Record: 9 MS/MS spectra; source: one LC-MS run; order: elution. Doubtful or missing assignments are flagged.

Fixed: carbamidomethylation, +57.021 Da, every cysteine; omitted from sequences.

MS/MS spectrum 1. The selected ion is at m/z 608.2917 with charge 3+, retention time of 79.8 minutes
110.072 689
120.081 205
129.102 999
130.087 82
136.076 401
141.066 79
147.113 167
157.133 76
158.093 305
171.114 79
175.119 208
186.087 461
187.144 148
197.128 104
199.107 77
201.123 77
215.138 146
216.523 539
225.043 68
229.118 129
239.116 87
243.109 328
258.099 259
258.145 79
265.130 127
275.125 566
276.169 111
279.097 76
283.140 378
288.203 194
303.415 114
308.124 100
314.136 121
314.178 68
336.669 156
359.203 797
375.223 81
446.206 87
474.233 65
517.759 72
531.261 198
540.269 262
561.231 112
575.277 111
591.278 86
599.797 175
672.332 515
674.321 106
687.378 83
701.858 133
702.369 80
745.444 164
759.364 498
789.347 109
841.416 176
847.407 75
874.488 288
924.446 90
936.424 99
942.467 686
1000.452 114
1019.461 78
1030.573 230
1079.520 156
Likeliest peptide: D(-18.01)GKYDLDFKSPTDPSR, probability 80% / DGKYD(-18.01)LDFKSPTDPSR, probability 5%
The doubt is over which residue is modified.
From protein: Gamma-enolase (ENO2, P09104) | Species: Homo sapiens | Observed mass: 1821.853 Da
Explained peaks for the first candidate:
175.119  y1
359.203  y3
474.233  y4
575.277  y5
672.332  y6
336.669  y6^2+
759.364  y7
283.140  b3
446.206  b4
561.231  b5
674.321  b6
789.347  b7
158.093  y1-NH3
265.130  b3-H2O
314.136  internal PTD
120.081  imm. F
136.076  imm. Y

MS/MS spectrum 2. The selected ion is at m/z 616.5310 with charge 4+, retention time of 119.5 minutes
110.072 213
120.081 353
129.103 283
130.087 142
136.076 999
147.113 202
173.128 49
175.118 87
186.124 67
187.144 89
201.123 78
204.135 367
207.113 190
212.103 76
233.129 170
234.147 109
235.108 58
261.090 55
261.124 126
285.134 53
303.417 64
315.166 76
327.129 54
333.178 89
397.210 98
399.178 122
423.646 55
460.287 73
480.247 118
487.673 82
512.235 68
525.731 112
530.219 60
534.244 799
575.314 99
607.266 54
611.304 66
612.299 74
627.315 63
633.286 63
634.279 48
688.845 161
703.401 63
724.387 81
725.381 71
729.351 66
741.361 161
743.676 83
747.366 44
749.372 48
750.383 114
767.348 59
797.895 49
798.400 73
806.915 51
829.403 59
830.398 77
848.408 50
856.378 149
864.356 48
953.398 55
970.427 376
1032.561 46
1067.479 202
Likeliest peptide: YADLTEDQLPSCESLKDTIAR, carrying a calcium ion in place of two protons (+37.947 Da) at an undetermined site, probability 40%
Observed mass: 2462.095 Da
Explained peaks:
175.118  y1
460.287  y4
575.314  y5
703.401  y6
1032.561  y9
688.845  y12^2+
743.676  y19^3+
767.348  y20^3+
235.108  b2
207.113  a2
136.076  imm. Y

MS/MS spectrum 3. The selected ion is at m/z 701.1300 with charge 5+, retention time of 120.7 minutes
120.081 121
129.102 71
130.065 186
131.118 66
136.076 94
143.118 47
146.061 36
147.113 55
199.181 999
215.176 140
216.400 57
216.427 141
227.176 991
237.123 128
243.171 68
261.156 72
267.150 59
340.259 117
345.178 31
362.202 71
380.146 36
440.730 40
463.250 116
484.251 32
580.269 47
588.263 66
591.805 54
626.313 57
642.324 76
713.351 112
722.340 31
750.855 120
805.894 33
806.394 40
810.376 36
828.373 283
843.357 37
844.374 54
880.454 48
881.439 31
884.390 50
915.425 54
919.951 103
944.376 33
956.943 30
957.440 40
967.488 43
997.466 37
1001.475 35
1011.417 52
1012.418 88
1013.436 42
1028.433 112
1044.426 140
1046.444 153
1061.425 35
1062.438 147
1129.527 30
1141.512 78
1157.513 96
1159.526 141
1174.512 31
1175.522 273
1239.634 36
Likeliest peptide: GLTEGLHGFHVHEFGD(-18.01)NTAGCTSAGPHFNPLSR, probability 15% / GLT(-18.01)EGLHGFHVHEFGDNTAGCTSAGPHFNPLSR, probability 10%
The doubt is over which residue is modified.
Observed mass: 3500.614 Da
Explained peaks for the first candidate:
484.251  y8^2+
591.805  y11^2+
642.324  y12^2+
722.340  y13^2+
750.855  y14^2+
915.425  b17^2+
1001.475  b19^2+
713.351  y13-H2O^2+
828.373  y16-NH3^2+
956.943  b18-H2O^2+
957.440  b18-NH3^2+
143.118  a2
120.081  imm. F

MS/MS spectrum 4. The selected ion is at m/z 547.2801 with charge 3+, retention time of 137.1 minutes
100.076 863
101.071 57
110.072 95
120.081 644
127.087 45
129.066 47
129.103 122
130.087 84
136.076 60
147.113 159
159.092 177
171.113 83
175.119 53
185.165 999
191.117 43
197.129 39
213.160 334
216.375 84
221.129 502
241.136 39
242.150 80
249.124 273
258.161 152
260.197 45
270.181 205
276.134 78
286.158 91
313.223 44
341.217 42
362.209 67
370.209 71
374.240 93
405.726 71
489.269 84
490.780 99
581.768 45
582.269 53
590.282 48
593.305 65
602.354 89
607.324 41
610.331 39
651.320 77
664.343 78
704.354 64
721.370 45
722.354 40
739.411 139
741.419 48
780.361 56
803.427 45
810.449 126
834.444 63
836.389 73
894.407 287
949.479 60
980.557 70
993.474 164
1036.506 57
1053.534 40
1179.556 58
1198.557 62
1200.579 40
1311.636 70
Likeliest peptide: TFLVWVNEED(-18.01)HLR, probability 65% / TFLVWVNEE(-18.01)DHLR, probability 20%
The doubt is over which residue is modified.
Observed mass: 1638.818 Da
Explained peaks for the first candidate:
175.119  y1
651.320  y5
780.361  y6
894.407  y7
993.474  y8
1179.556  y9
590.282  y9^2+
249.124  b2
362.209  b3
581.768  y9-NH3^2+
221.129  a2
110.072  imm. H
120.081  imm. F
159.092  imm. W
582.269  y9-NH3^2+ isotope

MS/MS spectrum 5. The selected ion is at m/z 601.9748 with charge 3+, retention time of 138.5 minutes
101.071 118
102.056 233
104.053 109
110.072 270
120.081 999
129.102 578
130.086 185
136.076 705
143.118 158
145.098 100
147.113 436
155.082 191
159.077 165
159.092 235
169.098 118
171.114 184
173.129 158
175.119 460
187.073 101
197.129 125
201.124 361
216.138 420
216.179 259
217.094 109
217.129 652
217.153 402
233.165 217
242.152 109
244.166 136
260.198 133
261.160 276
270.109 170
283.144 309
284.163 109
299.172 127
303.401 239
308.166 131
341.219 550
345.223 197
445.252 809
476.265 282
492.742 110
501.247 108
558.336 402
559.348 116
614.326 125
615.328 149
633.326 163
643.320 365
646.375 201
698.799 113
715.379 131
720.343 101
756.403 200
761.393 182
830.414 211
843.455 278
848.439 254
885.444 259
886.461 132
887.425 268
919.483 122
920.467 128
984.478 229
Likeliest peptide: RFD(-18.01)EILEASDGIMVAR, probability 65% / RFDE(-18.01)ILEASDGIMVAR, probability 20%
The doubt is over which residue is modified.
From protein: Pyruvate kinase PKM (PKM, P14618) | Species: Homo sapiens | Observed mass: 1802.903 Da
Explained peaks for the first candidate:
175.119  y1
345.223  y3
476.265  y4
646.375  y6
761.393  y7
848.439  y8
643.320  b5
756.403  b6
885.444  b7
830.414  y8-H2O
615.328  a5
102.056  imm. E
104.053  imm. M
120.081  imm. F

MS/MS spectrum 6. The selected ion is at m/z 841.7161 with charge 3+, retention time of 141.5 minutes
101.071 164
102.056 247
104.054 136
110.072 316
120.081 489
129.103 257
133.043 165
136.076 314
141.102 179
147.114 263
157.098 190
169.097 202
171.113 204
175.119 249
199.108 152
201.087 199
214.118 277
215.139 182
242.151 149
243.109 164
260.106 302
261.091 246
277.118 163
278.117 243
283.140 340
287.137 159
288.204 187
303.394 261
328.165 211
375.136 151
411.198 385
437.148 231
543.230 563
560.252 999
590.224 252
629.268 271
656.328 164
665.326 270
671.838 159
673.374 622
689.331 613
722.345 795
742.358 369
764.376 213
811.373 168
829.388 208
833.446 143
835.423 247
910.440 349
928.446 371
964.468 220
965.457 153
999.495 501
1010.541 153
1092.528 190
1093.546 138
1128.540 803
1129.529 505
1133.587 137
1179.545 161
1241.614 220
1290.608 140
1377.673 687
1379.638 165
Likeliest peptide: AYHEQLSVAEITNACFEPANQM, probability 99%
PTMs: only the fixed ones | Theoretical neutral mass: 2522.1206 Da | Precursor error: +2.3 ppm | Observed mass: 2522.126 Da
Explained peaks:
278.117  y2
560.252  y5
629.268  b5
742.358  b6
829.388  b7
928.446  b8
999.495  b9
1128.540  b10
1241.614  b11
671.838  b12^2+
764.376  b14^2+
260.106  y2-H2O
261.091  y2-NH3
375.136  y3-NH3
543.230  y5-NH3
811.373  b7-H2O
910.440  b8-H2O
283.140  internal PAN
287.137  internal TNA
411.198  internal PANQ
437.148  internal CFE
101.071  imm. Q
102.056  imm. E
104.054  imm. M
110.072  imm. H
120.081  imm. F
133.043  imm. C(cam)
136.076  imm. Y

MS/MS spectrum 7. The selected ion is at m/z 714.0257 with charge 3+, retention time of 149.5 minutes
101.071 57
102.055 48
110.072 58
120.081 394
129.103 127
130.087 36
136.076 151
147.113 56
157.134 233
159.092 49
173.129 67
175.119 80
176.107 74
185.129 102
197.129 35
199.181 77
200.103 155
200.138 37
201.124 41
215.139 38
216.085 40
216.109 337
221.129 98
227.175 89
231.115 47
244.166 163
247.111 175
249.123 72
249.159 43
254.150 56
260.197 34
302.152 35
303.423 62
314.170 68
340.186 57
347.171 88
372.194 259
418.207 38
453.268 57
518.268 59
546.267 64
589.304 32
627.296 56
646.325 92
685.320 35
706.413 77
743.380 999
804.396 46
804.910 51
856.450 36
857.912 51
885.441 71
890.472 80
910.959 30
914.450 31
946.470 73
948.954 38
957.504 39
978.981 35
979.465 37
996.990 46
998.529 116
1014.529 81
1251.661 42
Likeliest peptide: FTANVGIQIVGDDLTVTNPK, carrying a calcium ion in place of two protons (+37.947 Da) at an undetermined site, probability 40%
Observed mass: 2139.055 Da
Explained peaks:
147.113  y1
244.166  y2
804.396  y15^2+
910.959  y17^2+
946.470  y18^2+
996.990  y19^2+
249.123  b2
129.103  y1-H2O
130.087  y1-NH3
646.325  y12-H2O^2+
231.115  b2-H2O
302.152  b3-H2O
221.129  a2
101.071  imm. Q
120.081  imm. F

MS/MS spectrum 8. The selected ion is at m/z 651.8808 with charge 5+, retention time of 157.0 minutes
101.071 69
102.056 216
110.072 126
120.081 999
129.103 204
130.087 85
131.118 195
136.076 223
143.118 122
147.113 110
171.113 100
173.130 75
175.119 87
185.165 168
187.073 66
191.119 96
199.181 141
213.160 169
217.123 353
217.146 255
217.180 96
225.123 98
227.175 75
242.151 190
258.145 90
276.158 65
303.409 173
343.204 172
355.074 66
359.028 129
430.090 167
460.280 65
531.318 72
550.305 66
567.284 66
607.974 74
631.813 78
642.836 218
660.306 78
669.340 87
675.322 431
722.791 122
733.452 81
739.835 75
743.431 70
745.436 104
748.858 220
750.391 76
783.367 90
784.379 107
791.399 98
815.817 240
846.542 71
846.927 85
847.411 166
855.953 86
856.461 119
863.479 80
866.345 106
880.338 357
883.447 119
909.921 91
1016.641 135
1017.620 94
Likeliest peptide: AFVHWYVGEGMEEGEFSEAREDMAALEK plus a calcium ion in place of two protons (+37.947 Da), site not determined, probability 40%
Observed mass: 3254.368 Da
Explained peaks:
147.113  y1
276.158  y2
460.280  y4
531.318  y5
567.284  y10^2+
631.813  y11^2+
675.322  y12^2+
748.858  y13^2+
722.791  b12^2+
815.817  b14^2+
880.338  b15^2+
129.103  y1-H2O
130.087  y1-NH3
258.145  y2-H2O
191.119  a2
102.056  imm. E
110.072  imm. H
120.081  imm. F
136.076  imm. Y

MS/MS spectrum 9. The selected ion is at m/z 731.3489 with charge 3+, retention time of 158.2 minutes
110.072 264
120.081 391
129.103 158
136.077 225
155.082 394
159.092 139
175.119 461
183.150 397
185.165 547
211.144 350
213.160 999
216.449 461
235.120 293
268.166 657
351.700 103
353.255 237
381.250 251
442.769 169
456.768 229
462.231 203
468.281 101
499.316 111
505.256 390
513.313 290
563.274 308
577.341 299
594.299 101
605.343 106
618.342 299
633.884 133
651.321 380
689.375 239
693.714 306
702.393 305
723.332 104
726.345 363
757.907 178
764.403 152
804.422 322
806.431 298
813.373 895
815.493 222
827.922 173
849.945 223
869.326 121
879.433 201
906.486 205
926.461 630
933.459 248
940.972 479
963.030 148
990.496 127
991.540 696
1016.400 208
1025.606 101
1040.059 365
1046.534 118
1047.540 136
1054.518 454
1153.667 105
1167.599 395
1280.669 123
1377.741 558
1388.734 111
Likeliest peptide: TPDGTENGD(-18.01)FLALDLGGTNFR, probability 10% / TPD(-18.01)GTENGDFLALDLGGTNFR, probability 10% / TPDGT(-18.01)ENGDFLALDLGGTNFR, probability 5% / T(-18.01)PDGTENGDFLALDLGGTNFR, probability 5%
The doubt is over which residue is modified.
Observed mass: 2191.025 Da
Explained peaks for the first candidate:
175.119  y1
594.299  y5
651.321  y6
764.403  y7
879.433  y8
869.326  b9
1016.400  b10
1046.534  y10-NH3
120.081  imm. F
1047.540  y10-NH3 isotope

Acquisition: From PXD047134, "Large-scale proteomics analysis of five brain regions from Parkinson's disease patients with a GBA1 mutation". Sample from Homo sapiens. Non-targeted proteomics of post-mortem brain tissue from Parkinson's disease patients with a GBA1 mutation, idiopathic Parkinson's disease patients and matched controls. The study asks how protein levels and pathways differ between these groups across five brain regions. Sample details: material: brain tissue; clinical group: idiopathic Parkinson's disease. Cleavage enzyme: trypsin. The instrument was Q Exactive HF, and the fragmentation method was HCD.